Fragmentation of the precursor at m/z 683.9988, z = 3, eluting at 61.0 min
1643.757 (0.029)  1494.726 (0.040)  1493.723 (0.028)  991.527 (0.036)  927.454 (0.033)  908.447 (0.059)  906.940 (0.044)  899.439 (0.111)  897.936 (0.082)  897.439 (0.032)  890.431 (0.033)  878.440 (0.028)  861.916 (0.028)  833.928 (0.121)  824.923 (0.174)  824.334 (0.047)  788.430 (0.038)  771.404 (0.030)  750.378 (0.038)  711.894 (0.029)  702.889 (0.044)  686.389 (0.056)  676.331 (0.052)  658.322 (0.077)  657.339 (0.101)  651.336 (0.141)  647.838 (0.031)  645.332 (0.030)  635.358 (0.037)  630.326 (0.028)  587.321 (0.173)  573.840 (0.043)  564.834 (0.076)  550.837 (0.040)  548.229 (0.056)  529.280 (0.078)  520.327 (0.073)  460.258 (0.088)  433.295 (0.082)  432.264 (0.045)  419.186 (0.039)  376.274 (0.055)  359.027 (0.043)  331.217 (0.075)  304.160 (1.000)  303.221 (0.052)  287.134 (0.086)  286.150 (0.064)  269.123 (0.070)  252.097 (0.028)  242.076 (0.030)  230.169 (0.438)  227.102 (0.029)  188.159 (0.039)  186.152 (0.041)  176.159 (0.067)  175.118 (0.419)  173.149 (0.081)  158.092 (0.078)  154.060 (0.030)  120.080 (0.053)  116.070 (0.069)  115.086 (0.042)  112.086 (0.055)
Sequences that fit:
1) (tmt)-TES(ph)ELK(tmt)FEEDER (confident)
Modifications: a TMT 6/10/11-plex tag on the N-terminus, phosphorylation on S3 and a TMT 6/10/11-plex tag on K6; Elemental formula: C79[13C]8H139N18[15N]2O34P; Explained intensity: 60%; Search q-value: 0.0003; Taxon: Homo sapiens; Observed mass: 2048.975 Da; Residues whose order the peaks leave open: S3-E4, L5-K6, F7-E8
Fragment ions:
304.160 y2
230.169 whole tag
175.118 y1
824.923 b10-H3PO4^2
651.336 precursor-H3PO4^3
460.258 b2
287.134 y2-NH3
529.280 b3-H3PO4
158.092 y1-NH3
658.322 b4-H3PO4
564.834 b6-H3PO4^2
331.217 b1
286.150 y2-H2O
548.229 y4
112.086 R-NH3 immonium
120.080 F immonium
303.221 a1
824.334 y6
432.264 a2
702.889 b8-H3PO4^2
419.186 y3
647.838 y8^2
771.404 b5-H3PO4

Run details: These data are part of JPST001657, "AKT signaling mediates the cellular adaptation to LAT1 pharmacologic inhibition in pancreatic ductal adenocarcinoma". The material is from Homo sapiens. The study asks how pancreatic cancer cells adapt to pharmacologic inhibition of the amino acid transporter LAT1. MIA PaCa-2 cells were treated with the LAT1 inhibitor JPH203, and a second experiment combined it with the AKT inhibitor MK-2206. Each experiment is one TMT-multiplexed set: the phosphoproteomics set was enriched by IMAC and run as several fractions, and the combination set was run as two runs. The enzyme used for digestion was trypsin. Instrument of acquisition: Q Exactive.